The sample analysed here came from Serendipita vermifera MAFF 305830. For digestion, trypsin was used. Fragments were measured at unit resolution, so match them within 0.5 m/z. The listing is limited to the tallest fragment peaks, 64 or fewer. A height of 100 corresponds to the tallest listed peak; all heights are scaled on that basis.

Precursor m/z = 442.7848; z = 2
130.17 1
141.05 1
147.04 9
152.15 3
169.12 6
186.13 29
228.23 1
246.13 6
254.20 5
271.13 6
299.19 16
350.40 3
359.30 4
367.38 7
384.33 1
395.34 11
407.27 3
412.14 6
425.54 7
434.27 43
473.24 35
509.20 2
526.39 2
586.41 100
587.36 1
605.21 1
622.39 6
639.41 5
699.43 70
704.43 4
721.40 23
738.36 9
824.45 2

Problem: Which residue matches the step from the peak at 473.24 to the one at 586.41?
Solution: Peak-to-peak difference 113.17; matches leucine or isoleucine (L/I), residue mass 113.08.

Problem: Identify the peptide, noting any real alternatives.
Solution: ANILNIVK
Estimated confidence: confident

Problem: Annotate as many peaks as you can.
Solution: y5 at 586.41, y6 at 699.43, y4 at 473.24, b2 at 186.13, b7-NH3 at 721.40, b3 at 299.19, b4-NH3 at 395.34, b7 at 738.36, y1 at 147.04, b2-NH3 at 169.12, y2 at 246.13, a3 at 271.13, b6-NH3 at 622.39, b4 at 412.14, b6 at 639.41, y3 at 359.30, y6^2 at 350.40, y7^2 at 407.27, b5 at 526.39, y5 13C at 587.36

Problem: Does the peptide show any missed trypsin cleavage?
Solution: No.

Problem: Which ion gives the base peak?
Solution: That's y5 at m/z 586.41, in other words the last 5 residues (LNIVK), charge 1+.

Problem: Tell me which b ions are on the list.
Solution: b2, b3, b4, b5, b6 and b7.